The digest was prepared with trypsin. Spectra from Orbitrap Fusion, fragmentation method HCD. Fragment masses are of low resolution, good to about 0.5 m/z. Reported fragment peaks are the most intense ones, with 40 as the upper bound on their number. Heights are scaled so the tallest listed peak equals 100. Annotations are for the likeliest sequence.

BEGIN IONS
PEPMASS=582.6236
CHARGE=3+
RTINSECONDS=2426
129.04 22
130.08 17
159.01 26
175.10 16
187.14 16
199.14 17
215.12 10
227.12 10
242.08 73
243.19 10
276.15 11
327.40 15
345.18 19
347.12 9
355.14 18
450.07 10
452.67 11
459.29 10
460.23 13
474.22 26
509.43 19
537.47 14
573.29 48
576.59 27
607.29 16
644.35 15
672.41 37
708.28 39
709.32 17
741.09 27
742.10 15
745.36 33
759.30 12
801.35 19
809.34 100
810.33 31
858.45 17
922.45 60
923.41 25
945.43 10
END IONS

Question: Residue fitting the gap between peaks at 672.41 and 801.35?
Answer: They sit 128.94 apart, and that matches glutamate (E) (residue mass 129.04).

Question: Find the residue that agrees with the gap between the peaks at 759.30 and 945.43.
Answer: It works out to 186.13, which fits tryptophan (W) (residue mass 186.08).

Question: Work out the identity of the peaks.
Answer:
175.10 → y1
345.18 → y3
474.22 → y4
573.29 → y5
672.41 → y6
801.35 → y7
809.34 → y14^2+
215.12 → b4^2+
759.30 → b7
945.43 → b8
576.59 → precursor-H2O^3+
159.01 → W immonium

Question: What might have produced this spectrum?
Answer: {"QGSRQDSWEVVEGLR": 0.99}